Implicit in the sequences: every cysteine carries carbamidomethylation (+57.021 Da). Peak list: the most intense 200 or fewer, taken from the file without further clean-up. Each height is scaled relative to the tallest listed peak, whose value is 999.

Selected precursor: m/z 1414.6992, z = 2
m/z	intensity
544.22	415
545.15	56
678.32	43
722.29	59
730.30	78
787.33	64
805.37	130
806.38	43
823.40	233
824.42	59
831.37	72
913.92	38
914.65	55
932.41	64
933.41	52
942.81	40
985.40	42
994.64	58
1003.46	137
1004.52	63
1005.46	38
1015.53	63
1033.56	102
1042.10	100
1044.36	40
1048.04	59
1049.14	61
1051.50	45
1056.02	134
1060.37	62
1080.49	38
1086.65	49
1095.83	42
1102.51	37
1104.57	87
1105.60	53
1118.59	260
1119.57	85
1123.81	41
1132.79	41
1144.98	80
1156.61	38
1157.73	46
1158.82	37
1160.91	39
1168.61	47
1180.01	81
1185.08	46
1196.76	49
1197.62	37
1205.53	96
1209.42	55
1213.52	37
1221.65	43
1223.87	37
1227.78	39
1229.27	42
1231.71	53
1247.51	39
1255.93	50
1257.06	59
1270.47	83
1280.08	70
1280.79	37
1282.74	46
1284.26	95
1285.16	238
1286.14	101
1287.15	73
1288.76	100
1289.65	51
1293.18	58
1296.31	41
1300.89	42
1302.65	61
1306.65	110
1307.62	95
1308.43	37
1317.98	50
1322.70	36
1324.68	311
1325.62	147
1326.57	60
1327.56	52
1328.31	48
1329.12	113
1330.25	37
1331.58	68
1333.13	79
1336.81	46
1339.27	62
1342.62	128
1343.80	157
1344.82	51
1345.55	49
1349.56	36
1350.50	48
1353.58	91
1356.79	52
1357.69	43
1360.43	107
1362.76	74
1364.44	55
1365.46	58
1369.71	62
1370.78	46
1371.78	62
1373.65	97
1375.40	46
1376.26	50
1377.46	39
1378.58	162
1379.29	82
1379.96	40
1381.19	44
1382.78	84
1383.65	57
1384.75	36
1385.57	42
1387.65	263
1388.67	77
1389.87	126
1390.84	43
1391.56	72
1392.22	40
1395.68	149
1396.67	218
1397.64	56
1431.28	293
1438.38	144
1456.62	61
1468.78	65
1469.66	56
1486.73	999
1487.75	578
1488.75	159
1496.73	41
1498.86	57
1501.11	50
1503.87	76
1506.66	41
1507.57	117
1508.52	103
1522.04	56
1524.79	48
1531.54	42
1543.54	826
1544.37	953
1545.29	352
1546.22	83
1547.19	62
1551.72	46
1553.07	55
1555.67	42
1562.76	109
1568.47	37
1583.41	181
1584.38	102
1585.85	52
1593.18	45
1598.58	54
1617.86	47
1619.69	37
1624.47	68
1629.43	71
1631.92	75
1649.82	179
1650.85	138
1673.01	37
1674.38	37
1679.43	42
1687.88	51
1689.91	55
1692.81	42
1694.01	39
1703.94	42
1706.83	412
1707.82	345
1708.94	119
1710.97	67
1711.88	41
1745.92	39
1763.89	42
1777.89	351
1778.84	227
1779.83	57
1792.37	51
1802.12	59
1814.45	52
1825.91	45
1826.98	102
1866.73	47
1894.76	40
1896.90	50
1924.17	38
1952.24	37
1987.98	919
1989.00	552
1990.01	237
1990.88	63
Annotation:
m/z 544.22: y4
m/z 545.15: y4 M+1
m/z 722.29: b7-H2O
m/z 730.30: y5
m/z 823.40: b8-H2O
m/z 824.42: b8-H2O M+1
m/z 831.37: y6
m/z 932.41: y7
m/z 1003.46: y8
m/z 1004.52: y8 M+1
m/z 1033.56: b10-H2O
m/z 1051.50: b10
m/z 1104.57: b11-H2O
m/z 1105.60: b11-H2O M+1
m/z 1118.59: y9
m/z 1119.57: y9 M+1
m/z 1205.53: y22 2+
m/z 1231.71: y10
m/z 1288.76: y11
m/z 1289.65: y11 M+1
m/z 1324.68: b13-H2O
m/z 1325.62: b13-H2O M+1
m/z 1342.62: b13
m/z 1468.78: y13-H2O
m/z 1486.73: y13
m/z 1487.75: y13 M+1
m/z 1649.82: y14
m/z 1650.85: y14 M+1
m/z 1706.83: y15
m/z 1707.82: y15 M+1
m/z 1710.97: b17
m/z 1711.88: b17 M+1
m/z 1777.89: y16
m/z 1778.84: y16 M+1
m/z 1825.91: b18
m/z 1896.90: b19
m/z 1987.98: y18
m/z 1989.00: y18 M+1
Peptide call: GFLTYGTTPIAGYPTGIDATTWPNWK (confidence 99%)
Modified residues: none
Monoisotopic mass: 2827.3857 Da
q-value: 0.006
Protein's organism: Chlamydomonas reinhardtii
Peptide ends: one end was not made by the enzyme

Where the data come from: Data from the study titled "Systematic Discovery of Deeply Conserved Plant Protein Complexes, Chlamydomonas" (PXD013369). The sample material stems from Chlamydomonas reinhardtii. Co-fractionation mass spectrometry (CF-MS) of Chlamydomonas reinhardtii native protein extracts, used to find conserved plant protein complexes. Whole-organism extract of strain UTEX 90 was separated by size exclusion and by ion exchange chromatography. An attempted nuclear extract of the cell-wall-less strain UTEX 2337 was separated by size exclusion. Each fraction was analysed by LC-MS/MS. Enzyme: trypsin. Low-resolution MS/MS; allow 0.5 m/z on fragment masses.